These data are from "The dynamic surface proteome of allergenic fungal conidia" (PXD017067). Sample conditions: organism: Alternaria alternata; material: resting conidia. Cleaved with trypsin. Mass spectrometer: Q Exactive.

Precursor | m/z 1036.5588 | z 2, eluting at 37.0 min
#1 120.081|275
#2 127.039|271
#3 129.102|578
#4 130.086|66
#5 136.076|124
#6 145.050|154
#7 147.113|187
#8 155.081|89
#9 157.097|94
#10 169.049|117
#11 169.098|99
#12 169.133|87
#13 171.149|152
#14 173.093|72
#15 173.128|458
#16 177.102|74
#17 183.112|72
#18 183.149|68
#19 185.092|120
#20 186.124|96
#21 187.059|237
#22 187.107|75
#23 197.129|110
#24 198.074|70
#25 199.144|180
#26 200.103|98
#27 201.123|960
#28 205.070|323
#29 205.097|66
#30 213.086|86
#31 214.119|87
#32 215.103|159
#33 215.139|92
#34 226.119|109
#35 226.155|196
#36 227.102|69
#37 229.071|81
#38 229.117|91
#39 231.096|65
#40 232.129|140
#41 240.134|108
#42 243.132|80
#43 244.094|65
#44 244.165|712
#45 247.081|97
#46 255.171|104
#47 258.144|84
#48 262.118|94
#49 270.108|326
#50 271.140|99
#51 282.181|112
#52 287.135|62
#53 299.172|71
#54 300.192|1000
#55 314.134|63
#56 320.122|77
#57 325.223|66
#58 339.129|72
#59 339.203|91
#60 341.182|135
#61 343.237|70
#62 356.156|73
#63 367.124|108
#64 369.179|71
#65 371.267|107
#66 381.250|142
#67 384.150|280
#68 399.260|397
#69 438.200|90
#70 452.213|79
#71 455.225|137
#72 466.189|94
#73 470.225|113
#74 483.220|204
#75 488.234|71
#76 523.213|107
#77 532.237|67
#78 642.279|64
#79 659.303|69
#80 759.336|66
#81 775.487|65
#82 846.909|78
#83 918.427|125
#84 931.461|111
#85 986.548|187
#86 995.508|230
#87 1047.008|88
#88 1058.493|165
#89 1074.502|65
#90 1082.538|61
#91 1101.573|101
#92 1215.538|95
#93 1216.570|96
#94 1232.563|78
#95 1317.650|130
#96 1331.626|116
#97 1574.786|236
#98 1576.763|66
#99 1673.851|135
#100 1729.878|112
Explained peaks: 147.113 (y1 +K), 244.165 (y2 +P), 343.237 (y3 +V), 986.548 (y8), 1101.573 (y9 +D), 1317.650 (y11 +TD), 1574.786 (y14 +GTV), 1673.851 (y15 +V), 201.123 (b2 +TV), 300.192 (b3 +V), 399.260 (b4 +V), 1729.878 (b16), 129.102 (y1-H2O), 130.086 (y1-NH3), 226.155 (y2-H2O), 325.223 (y3-H2O), 183.112 (b2-H2O), 282.181 (b3-H2O), 381.250 (b4-H2O), 173.128 (a2), 371.267 (a4), 240.134 (int. VGT-H2O), 258.144 (int. VGT)
Peptide call: TVVVVGTVTDDNRMLEVPK (0.99)
PTMs: none; Theoretical neutral mass: 2071.0983 Da; Bonds covered: 10 of 18; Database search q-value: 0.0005; Measured neutral mass: 2071.103 Da; Order taken from the database: T1-V2, G6-V8, T9-D10, N12-E16